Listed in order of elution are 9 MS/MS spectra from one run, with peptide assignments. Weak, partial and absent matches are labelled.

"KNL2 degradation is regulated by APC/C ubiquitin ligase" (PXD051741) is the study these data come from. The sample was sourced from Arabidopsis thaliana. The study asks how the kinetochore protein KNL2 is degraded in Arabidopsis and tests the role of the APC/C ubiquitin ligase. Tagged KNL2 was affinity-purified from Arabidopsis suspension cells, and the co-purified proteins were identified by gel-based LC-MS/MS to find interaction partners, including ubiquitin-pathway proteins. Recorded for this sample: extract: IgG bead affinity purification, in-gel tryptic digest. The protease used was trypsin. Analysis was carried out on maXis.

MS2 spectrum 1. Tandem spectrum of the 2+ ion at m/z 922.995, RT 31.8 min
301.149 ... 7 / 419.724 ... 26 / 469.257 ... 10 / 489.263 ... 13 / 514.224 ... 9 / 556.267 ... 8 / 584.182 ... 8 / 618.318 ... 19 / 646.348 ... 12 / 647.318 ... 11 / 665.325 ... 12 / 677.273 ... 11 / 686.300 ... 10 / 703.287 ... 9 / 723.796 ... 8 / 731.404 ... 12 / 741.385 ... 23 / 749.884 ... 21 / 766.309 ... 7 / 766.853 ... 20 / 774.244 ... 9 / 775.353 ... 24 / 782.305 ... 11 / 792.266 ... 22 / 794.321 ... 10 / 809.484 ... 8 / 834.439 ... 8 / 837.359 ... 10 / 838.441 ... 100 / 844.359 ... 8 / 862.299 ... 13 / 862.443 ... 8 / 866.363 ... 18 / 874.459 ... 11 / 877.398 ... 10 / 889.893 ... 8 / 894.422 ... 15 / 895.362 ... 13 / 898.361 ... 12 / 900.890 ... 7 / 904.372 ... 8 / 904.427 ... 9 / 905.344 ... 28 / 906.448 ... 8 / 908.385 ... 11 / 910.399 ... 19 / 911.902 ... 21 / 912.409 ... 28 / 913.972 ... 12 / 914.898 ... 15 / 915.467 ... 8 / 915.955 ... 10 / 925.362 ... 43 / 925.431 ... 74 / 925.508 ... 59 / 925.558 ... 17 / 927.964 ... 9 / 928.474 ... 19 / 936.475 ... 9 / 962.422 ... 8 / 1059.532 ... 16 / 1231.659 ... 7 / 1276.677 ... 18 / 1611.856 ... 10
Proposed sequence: ETLNRPAAPTNYVAISK - tentative, 60%
Neutral mass: 1843.975 Da
Ions assigned:
741.385  b14-NH3^2
749.884  b14^2
1231.659  y12
1611.856  b15

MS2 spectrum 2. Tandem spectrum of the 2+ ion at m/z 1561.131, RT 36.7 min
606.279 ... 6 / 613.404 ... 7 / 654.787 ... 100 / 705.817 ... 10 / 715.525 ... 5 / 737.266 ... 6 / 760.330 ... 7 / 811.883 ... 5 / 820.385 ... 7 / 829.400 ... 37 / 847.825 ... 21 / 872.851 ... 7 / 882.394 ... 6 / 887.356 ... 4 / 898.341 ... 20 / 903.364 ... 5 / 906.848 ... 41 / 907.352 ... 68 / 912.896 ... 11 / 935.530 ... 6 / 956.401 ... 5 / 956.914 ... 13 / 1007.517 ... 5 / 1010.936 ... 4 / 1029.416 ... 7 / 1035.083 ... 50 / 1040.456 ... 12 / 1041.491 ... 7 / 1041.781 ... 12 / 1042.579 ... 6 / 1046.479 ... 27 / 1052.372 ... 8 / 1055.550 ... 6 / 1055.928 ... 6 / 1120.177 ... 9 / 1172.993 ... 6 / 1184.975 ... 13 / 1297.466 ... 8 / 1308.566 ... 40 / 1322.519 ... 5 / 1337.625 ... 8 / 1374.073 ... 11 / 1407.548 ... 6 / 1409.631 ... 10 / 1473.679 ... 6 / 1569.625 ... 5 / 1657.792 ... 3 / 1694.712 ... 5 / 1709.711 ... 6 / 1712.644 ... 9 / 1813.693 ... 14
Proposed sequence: GSGSSGSDGSSGEGTSGTEQTPEAEFEEASGSR - tentative, 60%
Neutral mass: 3120.247 Da
Ions assigned:
606.279  y6
882.394  y8
912.896  y17^2
956.401  y18^2
1052.372  b13
1297.466  b16
1308.566  y12
1712.644  b20
1813.693  b21

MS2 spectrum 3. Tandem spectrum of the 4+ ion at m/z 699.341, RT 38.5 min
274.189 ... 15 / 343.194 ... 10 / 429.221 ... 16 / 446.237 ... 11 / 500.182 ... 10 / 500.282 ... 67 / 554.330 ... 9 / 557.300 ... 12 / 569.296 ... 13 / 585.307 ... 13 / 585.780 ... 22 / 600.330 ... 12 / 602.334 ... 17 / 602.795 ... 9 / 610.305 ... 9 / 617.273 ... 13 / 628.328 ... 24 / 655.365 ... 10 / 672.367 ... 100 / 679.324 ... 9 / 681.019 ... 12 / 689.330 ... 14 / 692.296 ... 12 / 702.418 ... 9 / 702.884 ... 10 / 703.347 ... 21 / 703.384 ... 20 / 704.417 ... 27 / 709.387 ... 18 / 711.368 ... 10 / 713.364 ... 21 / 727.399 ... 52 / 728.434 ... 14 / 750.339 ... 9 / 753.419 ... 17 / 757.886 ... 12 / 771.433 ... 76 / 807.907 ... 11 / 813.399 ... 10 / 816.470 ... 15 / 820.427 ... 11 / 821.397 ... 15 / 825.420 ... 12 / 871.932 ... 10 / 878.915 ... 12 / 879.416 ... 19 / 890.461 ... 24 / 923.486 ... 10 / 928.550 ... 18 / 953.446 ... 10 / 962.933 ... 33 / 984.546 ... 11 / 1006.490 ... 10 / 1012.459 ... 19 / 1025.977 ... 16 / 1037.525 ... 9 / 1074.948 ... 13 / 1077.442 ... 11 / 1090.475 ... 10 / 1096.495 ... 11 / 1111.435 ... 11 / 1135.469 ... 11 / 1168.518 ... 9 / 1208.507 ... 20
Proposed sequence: SKEPSVVYFDEGDNKDNVVATPEVR - good, 90%
Mods: none
Protein match: Protein ABC transporter 1, mitochondrial (ABC1, Q9SBB2)
Neutral mass: 2793.335 Da
Residues the ladder does not order: S1-V6, D10-D16, A20-T21, P22-E23, V24-R25
Ions assigned:
274.189  y2
500.282  y4
600.330  a6
628.328  b6
672.367  y6
709.387  b7-H2O
727.399  b7
753.419  y7-H2O
771.433  y7
813.399  y15-NH3^2
879.416  y16^2
890.461  b8
962.933  b17^2
984.546  y9
1012.459  b18^2
1025.977  y18-NH3^2
1037.525  b9

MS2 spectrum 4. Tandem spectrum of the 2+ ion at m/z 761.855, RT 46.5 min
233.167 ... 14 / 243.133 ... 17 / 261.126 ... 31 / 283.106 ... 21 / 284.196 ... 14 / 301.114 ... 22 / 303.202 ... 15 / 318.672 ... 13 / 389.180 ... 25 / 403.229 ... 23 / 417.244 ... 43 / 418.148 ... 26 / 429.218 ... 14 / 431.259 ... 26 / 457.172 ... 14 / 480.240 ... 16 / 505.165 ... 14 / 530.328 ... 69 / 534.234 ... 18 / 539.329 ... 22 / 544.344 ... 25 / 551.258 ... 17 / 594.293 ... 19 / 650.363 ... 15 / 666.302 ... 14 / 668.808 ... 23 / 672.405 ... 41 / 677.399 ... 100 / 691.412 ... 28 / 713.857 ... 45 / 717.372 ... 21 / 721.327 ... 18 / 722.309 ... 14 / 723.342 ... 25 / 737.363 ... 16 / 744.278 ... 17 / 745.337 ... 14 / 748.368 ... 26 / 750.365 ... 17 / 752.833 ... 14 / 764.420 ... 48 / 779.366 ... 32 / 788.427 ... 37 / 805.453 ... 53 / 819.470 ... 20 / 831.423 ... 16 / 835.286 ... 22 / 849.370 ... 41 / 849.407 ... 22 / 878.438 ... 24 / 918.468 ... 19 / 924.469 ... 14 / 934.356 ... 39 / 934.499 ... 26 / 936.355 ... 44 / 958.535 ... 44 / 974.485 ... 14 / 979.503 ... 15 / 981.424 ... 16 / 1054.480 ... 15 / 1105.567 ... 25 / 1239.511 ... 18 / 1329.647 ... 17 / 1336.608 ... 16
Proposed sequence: GILEEEEENFTGR - good, 90%
Mods: none
Neutral mass: 1521.695 Da
Residues the ladder does not order: G1-L3, N9-R13
Ions assigned:
284.196  b3
594.293  y5
723.342  y6
981.424  y8
1239.511  y10

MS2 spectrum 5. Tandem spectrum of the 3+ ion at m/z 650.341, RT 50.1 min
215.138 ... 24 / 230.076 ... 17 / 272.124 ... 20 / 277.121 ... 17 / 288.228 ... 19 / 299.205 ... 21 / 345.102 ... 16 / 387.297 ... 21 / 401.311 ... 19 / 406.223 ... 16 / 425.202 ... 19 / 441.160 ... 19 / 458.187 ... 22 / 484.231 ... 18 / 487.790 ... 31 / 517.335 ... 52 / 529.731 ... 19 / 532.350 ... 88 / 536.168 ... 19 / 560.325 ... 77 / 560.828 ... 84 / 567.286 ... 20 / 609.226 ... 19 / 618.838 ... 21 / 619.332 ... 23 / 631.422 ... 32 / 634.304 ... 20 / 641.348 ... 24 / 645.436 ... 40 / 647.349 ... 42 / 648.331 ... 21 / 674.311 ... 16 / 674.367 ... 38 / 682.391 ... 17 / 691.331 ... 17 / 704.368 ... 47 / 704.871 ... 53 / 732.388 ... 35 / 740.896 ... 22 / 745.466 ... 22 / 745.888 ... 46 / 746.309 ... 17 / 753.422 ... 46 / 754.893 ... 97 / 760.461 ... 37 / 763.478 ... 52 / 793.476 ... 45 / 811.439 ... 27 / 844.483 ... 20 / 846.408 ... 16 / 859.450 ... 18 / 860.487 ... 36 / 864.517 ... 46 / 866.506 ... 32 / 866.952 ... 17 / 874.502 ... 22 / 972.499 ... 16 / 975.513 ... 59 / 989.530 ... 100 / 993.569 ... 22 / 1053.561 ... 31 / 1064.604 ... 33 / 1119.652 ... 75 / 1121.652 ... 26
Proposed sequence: AAGTNNDSVPGVLHDLLQK - tentative, 60%
Neutral mass: 1948.001 Da
Ions assigned:
560.325  y10^2
560.828  y10^2+i
753.422  y6
866.506  y7
866.952  y16-NH3^2
1119.652  y10

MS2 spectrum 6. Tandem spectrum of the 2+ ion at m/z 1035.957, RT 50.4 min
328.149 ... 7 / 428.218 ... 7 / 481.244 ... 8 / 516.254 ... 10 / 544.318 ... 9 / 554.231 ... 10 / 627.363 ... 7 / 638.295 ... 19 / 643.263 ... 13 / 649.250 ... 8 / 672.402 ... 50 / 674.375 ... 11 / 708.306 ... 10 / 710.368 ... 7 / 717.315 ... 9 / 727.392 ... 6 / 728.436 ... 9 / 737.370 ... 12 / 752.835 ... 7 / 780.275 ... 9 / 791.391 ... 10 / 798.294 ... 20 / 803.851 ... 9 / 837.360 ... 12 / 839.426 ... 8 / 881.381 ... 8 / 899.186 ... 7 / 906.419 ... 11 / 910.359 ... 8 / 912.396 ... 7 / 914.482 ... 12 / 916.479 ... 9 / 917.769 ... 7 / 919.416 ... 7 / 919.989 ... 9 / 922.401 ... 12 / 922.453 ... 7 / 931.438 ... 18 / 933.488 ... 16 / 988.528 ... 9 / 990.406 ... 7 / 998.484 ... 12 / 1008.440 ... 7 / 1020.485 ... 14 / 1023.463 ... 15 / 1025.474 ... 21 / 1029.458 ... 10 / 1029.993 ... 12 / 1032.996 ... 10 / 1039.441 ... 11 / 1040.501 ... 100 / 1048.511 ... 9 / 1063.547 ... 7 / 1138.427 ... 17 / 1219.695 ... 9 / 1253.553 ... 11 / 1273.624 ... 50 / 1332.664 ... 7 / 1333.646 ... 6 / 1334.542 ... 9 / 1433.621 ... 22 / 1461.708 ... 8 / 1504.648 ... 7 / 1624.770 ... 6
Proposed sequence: YQFDDEPQDPVVATSSVSS - good, 90%
Mods: none
Neutral mass: 2069.899 Da
Residues the ladder does not order: Y1-D4, D5-E6, P7-Q8, P10-V11, T14-S19
Ions assigned:
554.231  b4
638.295  y7
737.370  y8
780.275  b6-H2O
798.294  b6
933.488  y10
1048.511  y11
1138.427  b9
1273.624  y13
1334.542  b11
1433.621  b12
1504.648  b13

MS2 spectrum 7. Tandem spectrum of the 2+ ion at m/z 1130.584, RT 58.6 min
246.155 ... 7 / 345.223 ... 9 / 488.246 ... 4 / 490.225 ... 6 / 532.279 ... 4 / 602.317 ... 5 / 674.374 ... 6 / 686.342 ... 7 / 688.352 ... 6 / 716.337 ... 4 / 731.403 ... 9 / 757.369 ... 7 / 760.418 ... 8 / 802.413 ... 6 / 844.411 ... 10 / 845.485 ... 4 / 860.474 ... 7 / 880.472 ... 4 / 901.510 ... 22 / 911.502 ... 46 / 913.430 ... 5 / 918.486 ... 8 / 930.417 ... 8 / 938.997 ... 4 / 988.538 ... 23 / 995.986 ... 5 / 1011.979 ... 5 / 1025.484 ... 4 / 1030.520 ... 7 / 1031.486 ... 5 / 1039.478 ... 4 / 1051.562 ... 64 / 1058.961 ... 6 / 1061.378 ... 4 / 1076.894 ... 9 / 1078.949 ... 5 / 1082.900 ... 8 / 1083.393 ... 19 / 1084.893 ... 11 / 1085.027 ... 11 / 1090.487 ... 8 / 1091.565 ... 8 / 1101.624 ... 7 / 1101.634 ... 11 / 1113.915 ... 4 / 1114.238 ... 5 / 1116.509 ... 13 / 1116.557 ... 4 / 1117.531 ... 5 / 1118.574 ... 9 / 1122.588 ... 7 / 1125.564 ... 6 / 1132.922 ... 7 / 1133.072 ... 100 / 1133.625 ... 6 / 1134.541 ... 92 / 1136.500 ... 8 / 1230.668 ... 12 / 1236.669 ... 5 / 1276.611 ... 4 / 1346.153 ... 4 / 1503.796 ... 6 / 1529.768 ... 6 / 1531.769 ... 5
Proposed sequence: VVAGDTDVSSVELSGISDALVAR - good, 90%
Mods: none
Neutral mass: 2259.153 Da
Residues the ladder does not order: V1-A3, G4-V8, S10-V11, G15-I16, S17-L20, A22-R23
Ions assigned:
246.155  y2
345.223  y3
731.403  y7
757.369  b8
844.411  b9
901.510  y9
913.430  b10-H2O
988.538  y10
995.986  y20^2
1101.624  y11
1230.668  y12
1503.796  y15
1529.768  b16

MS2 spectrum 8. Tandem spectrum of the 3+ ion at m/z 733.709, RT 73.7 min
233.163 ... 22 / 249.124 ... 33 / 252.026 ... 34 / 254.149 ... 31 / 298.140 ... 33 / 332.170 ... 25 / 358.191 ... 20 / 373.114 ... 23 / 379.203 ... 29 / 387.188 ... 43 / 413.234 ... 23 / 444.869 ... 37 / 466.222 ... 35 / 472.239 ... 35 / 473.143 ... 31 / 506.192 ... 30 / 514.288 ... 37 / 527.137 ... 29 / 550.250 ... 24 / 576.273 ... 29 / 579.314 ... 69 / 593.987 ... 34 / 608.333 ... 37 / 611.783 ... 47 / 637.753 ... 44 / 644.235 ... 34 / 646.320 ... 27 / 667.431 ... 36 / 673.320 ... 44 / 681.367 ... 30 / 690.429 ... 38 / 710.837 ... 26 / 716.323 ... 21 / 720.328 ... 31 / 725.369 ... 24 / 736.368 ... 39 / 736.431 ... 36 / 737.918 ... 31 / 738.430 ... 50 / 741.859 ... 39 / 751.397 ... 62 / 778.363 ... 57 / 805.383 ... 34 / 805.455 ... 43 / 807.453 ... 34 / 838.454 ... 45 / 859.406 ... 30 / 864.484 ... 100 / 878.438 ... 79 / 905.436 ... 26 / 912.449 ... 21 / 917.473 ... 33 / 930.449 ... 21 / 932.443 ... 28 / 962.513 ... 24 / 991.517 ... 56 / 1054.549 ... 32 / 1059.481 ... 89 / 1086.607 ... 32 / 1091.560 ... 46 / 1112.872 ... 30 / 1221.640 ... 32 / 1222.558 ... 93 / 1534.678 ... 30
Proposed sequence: KTGGDDVSVAEYLIATFVGEK - good, 90%
Mods: none
Neutral mass: 2198.105 Da
Residues the ladder does not order: K1-V7, S8-V9, E11-Y12, A15-T16, F17-K21
Ions assigned:
332.170  y6-NH3^2
387.188  internal SVAE
579.314  y5
611.783  b12^2
673.320  b7
751.397  y7
859.406  b9
864.484  y8
912.449  b10-H2O
930.449  b10
1222.558  b12

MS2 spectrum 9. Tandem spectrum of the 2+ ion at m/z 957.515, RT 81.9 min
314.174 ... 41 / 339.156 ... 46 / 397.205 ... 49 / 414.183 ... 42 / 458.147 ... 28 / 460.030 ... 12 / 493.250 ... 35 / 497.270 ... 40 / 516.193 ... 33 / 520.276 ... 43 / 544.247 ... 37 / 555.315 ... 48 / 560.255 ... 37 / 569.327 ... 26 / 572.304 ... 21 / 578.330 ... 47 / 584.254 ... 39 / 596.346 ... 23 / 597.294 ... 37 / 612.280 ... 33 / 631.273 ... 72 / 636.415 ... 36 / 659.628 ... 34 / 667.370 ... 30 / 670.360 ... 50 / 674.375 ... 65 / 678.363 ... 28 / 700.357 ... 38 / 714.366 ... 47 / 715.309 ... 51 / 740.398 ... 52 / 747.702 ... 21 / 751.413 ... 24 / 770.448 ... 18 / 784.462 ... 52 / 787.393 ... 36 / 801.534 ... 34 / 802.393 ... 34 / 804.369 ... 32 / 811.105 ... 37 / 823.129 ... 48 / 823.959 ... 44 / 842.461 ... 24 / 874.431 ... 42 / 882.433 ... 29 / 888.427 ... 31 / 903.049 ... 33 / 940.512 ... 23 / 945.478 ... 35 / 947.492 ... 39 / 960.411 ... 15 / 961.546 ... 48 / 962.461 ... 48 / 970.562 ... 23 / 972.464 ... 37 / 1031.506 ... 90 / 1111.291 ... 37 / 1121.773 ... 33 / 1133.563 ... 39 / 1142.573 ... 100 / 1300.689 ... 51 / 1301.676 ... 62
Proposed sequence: IGASSVVAVVSSLISM[Oxidation]YSK - good, 90%
Mods: oxidation on M16
Neutral mass: 1913.015 Da
Residues the ladder does not order: I1-V7, A8-V9, S12-I14, Y17-K19
Ions assigned:
397.205  y3
497.270  b6-H2O
544.247  y4
596.346  b7-H2O
631.273  y5
784.462  b9
970.562  b11
1031.506  y9
1300.689  y12